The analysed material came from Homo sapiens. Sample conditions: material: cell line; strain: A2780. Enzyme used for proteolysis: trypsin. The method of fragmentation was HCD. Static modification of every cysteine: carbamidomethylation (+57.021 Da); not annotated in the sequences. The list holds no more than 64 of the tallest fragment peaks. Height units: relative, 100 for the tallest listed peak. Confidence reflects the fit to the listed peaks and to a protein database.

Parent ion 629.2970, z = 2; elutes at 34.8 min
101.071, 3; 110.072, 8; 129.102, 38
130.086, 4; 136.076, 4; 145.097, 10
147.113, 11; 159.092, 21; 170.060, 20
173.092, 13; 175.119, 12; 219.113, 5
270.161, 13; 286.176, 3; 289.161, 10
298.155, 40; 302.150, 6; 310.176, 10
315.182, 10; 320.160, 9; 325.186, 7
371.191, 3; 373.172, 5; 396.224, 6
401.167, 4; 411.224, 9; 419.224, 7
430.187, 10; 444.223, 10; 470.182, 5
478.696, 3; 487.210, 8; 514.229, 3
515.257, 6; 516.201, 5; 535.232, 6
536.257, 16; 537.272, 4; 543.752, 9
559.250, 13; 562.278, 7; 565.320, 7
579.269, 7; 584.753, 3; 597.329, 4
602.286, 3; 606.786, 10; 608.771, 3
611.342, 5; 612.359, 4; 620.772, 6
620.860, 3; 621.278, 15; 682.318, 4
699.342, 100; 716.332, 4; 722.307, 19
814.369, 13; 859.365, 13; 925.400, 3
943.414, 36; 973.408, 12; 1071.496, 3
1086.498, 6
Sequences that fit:
* WKEDPSPENR: 0.70
* WKEN(deam)PSPENR: 0.20
Assigned peaks for the first candidate: y6 (699.342); b2-NH3 (298.155); y8 (943.414); imm W (159.092); y9++ (536.257); y7 (814.369); b4 (559.250); y1 (175.119); b3 (444.223); y2 (289.161); b2 (315.182); y4 (515.257); KED internal (373.172); y6-NH3 (682.318); y5 (602.286); y8-H2O (925.400)